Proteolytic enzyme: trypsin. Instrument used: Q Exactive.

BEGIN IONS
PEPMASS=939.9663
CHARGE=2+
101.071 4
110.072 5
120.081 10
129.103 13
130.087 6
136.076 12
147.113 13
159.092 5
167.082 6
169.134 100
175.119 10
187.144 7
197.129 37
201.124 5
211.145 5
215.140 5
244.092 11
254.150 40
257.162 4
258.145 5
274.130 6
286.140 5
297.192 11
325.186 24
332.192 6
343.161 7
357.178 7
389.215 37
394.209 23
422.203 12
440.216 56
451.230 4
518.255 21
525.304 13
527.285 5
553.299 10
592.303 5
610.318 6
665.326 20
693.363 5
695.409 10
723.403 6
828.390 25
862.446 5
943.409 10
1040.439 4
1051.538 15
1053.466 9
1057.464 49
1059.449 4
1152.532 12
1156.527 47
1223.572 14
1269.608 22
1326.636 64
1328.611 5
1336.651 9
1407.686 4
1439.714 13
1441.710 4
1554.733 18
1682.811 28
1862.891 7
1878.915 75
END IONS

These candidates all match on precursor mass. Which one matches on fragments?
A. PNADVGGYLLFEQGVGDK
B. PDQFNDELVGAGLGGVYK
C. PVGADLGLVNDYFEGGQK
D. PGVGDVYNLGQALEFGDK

C, peptide PVGADLGLVNDYFEGGQK.

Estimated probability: 0.99
Identified fragments:
  147.113 y(1)
  332.192 y(3)
  389.215 y(4)
  518.255 y(5)
  665.326 y(6)
  828.390 y(7)
  943.409 y(8)
  1057.464 y(9)
  1156.527 y(10)
  1269.608 y(11)
  1326.636 y(12)
  1439.714 y(13)
  1554.733 y(14)
  1682.811 y(16)
  197.129 b(2)
  254.150 b(3)
  325.186 b(4)
  440.216 b(5)
  553.299 b(6)
  610.318 b(7)
  723.403 b(8)
  1051.538 b(11)
  129.103 y(1)-H2O
  130.087 y(1)-NH3
  257.162 y(2)-H2O
  258.145 y(2)-NH3
  1040.439 y(9)-NH3
  422.203 b(5)-H2O
  592.303 b(7)-H2O
  169.134 a(2)
  297.192 a(4)
  525.304 a(6)
  695.409 a(8)
  1878.915 parent
  244.092 GAD internal
  286.140 DLG internal
  343.161 VGAD internal
  357.178 GADL internal
  101.071 imm(Q)
  120.081 imm(F)
  136.076 imm(Y)